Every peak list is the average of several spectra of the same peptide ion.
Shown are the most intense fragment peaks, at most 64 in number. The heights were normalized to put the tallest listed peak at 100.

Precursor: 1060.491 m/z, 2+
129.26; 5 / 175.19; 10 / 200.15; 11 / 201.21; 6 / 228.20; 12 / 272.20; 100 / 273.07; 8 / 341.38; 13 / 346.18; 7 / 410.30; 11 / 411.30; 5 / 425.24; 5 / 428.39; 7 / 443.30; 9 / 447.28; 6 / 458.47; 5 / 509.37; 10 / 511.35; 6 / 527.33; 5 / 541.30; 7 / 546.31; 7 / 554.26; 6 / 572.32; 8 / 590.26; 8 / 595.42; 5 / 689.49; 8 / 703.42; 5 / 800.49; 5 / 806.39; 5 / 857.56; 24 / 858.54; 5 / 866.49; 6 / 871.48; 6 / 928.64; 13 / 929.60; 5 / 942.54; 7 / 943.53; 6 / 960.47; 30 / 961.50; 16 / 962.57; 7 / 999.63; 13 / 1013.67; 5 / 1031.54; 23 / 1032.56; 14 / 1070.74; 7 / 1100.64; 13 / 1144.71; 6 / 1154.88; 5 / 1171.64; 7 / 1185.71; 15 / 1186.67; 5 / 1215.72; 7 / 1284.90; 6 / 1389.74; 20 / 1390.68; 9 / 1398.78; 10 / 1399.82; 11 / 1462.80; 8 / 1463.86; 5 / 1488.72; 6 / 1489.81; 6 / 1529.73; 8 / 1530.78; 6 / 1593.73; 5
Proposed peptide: NLLSVMGSM[Oxidation]ASAAGGSEGPDPR
Match confidence: low
Alternative assignments: NLLSVM[Oxidation]GSMASAAGGSEGPDPR [low]
Assignments (best match): 175.19 = y1, 200.15 = a2, 228.20 = b2, 272.20 = y2, 341.38 = b3, 410.30 = b4-H2O, 428.39 = b4, 509.37 = b5-H2O, 527.33 = b5, 541.30 = y5, 703.42 = y15 2+, 871.48 = y9, 942.54 = y10, 1013.67 = y11, 1100.64 = y12, 1171.64 = y13, 1462.80 = y16, 1463.86 = y16 13C, 1593.73 = y17

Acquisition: Species: Zea mays. Fragmentation method: HCD. Fragment tolerance: 0.5 m/z.